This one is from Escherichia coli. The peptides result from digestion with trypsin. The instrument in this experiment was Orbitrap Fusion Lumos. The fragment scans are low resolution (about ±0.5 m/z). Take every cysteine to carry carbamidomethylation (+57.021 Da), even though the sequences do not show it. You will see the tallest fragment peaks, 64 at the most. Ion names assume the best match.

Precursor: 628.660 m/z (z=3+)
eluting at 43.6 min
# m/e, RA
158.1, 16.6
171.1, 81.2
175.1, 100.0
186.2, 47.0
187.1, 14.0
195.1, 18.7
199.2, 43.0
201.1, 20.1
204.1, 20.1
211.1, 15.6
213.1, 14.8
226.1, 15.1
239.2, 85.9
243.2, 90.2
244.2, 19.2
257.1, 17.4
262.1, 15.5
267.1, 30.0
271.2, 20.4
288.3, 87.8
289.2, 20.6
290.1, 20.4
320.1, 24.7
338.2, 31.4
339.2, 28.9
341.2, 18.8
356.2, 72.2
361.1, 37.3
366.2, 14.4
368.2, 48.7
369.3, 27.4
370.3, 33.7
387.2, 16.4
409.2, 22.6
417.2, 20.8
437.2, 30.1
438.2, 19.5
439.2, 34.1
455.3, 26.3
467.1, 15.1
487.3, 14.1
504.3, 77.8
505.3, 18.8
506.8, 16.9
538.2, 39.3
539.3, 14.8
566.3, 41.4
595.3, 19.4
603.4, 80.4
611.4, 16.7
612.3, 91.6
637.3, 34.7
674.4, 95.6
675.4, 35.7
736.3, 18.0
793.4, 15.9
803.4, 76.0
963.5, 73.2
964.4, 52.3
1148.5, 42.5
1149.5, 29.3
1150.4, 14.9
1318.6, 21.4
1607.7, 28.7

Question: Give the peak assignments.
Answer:
y1 175.1
y2 288.3
y3 417.2
y4 504.3
y5 603.4
y6 674.4
y7 803.4
y8 963.5
y10 1148.5
y12 1318.6
b2 199.2
b4 437.2
b5 566.3
b6 637.3
b7 736.3
b8 793.4
y1-NH3 158.1
y2-NH3 271.2
y4-NH3 487.3
a2 171.1
a4 409.2
y4 isotope 505.3
y6 isotope 675.4
y8 isotope 964.4
y10 isotope 1149.5

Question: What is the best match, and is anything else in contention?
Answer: VVTHEAVGKCEAVSEIR
Probability: 0.99
Competing matches: none close